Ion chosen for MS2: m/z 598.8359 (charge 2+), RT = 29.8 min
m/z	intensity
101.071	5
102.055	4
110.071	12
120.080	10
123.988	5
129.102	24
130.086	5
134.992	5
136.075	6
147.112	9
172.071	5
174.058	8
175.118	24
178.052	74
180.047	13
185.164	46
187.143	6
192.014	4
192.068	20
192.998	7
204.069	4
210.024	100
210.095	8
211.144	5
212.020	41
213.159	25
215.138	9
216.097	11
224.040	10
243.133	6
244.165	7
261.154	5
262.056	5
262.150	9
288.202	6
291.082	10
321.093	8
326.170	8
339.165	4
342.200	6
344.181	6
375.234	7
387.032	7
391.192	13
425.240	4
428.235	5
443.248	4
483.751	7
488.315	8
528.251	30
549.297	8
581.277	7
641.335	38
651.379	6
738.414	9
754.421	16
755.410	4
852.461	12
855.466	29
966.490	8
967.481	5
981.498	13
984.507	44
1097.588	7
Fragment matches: y1 = 175.118 | y3 = 391.192 | y4 = 528.251 | y5 = 641.335 | y6 = 754.421 | y7 = 855.466 | y7++ = 428.235 | y8 = 984.507 | y9 = 1097.588 | y9++ = 549.297 | b2 = 213.159 | b3 = 342.200 | b4 = 443.248 | y8-H2O = 966.490 | y8-NH3 = 967.481 | y8-H2O++ = 483.751 | b4-H2O = 425.240 | a2 = 185.164 | internal LET-H2O = 326.170 | internal LET = 344.181 | immonium E = 102.055 | immonium H = 110.071
Putative peptide: VLETILHSER [confident, 99%]
Molecular formula: C52H89N15O17 | Monoisotopic mass: 1195.6561 Da | Intensity explained: 40% | Bond coverage: 8 of 9 | Measured neutral mass: 1195.657 Da | Residues whose order the peaks leave open: S8-E9

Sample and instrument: The proteins had been digested by trypsin. The instrument was Q Exactive HF.